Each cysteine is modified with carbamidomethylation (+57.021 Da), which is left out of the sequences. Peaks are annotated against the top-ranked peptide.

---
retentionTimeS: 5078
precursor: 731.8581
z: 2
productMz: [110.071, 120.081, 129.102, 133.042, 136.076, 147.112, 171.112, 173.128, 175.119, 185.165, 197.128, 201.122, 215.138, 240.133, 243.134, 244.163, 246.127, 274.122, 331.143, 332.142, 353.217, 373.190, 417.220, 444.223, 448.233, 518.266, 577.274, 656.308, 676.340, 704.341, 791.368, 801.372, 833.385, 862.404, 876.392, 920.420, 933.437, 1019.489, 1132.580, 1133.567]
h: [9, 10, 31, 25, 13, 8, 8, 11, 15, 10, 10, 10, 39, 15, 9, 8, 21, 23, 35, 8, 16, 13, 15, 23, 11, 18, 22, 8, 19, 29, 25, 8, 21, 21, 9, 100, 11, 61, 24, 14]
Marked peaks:
C(cam) immonium	133.042
b2+	171.112
y1+	175.119
int(CL-CO)	246.127
int(CL)	274.122
b3+	331.143
int(CLV)	373.190
y4+	417.220
b4+	444.223
y5+	518.266
y6+	704.341
y7+	833.385
y8+	920.420
y9+	1019.489
y10+	1132.580
Peptide: VACLVSEWTGANR
How sure: 99%
Not ruled out: none
Molecular formula: C62H99N19O20S | Mass error: -1.2 ppm | Matched intensity: 55%

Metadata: The specimen is from Bacillus atrophaeus ATCC 9372. The peptides come from proteins digested with trypsin. Instrument = Q Exactive HF.